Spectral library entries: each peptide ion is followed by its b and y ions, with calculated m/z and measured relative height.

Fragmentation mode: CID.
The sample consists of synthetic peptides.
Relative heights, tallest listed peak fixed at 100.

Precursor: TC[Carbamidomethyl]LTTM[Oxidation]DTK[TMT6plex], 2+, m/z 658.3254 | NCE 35
262.086 Th / 37 [b2]
370.197 Th / 3 [y4++]
375.170 Th / 33 [b3]
376.276 Th / 71 [y1]
420.720 Th / 11 [y5++]
471.244 Th / 8 [y6++]
476.217 Th / 29 [b4]
477.323 Th / 53 [y2]
527.786 Th / 38 [y7++]
577.265 Th / 16 [b5]
592.350 Th / 80 [y3]
607.802 Th / 14 [y8++]
724.300 Th / 12 [b6]
739.386 Th / 62 [y4]
839.327 Th / 22 [b7]
840.433 Th / 86 [y5]
940.375 Th / 20 [b8]
941.481 Th / 100 [y6]
1054.565 Th / 45 [y7]

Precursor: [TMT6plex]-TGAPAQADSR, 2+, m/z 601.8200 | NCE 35
175.119 Th / 2 [y1]
262.151 Th / 62 [y2]
331.218 Th / 4 [b1]
388.239 Th / 3 [b2]
459.276 Th / 17 [b3]
556.329 Th / 1 [b4]
627.366 Th / 4 [b5]
744.363 Th / 11 [y7]
755.425 Th / 6 [b6]
815.401 Th / 2 [y8]
826.462 Th / 5 [b7]
872.422 Th / 8 [y9]
941.489 Th / 100 [b8]
1028.521 Th / 3 [b9]

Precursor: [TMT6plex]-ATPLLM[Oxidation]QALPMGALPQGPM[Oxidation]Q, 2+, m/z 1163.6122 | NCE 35
391.165 Th / 2 [y3]
402.255 Th / 2 [b2]
448.186 Th / 4 [y4]
612.392 Th / 2 [b4]
673.297 Th / 55 [y6]
725.476 Th / 5 [b5]
786.381 Th / 11 [y7]
857.419 Th / 1 [y8]
872.511 Th / 2 [b6]
914.440 Th / 4 [y9]
1000.570 Th / 5 [b7]
1045.480 Th / 1 [y10]
1071.607 Th / 15 [b8]
1142.533 Th / 78 [y11]
1184.691 Th / 100 [b9]
1255.617 Th / 9 [y12]
1326.654 Th / 2 [y13]
1412.784 Th / 6 [b11]
1454.713 Th / 1 [y14]
1469.806 Th / 2 [b12]
1540.843 Th / 12 [b13]
1601.748 Th / 2 [y15]
1653.927 Th / 57 [b14]
1714.833 Th / 1 [y16]
1879.038 Th / 3 [b16]
1924.969 Th / 2 [y18]
1936.060 Th / 1 [b17]

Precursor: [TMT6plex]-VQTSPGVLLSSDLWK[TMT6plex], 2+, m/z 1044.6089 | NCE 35
329.239 Th / 16 [b1]
376.276 Th / 25 [y1]
457.297 Th / 30 [b2]
558.345 Th / 33 [b3]
562.355 Th / 26 [y2]
645.377 Th / 62 [b4]
673.898 Th / 4 [y10++]
675.439 Th / 100 [y3]
722.424 Th / 6 [y11++]
765.940 Th / 2 [y12++]
790.466 Th / 14 [y4]
799.451 Th / 16 [b6]
877.498 Th / 14 [y5]
880.493 Th / 2 [y14++]
898.520 Th / 39 [b7]
964.530 Th / 40 [y6]
1011.604 Th / 39 [b8]
1077.614 Th / 32 [y7]
1124.688 Th / 20 [b9]
1190.698 Th / 39 [y8]
1211.720 Th / 8 [b10]
1289.767 Th / 7 [y9]
1298.752 Th / 5 [b11]
1346.788 Th / 12 [y10]
1413.779 Th / 64 [b12]
1443.841 Th / 100 [y11]
1526.863 Th / 11 [b13]
1530.873 Th / 22 [y12]
1631.921 Th / 17 [y13]
1712.942 Th / 14 [b14]
1759.979 Th / 14 [y14]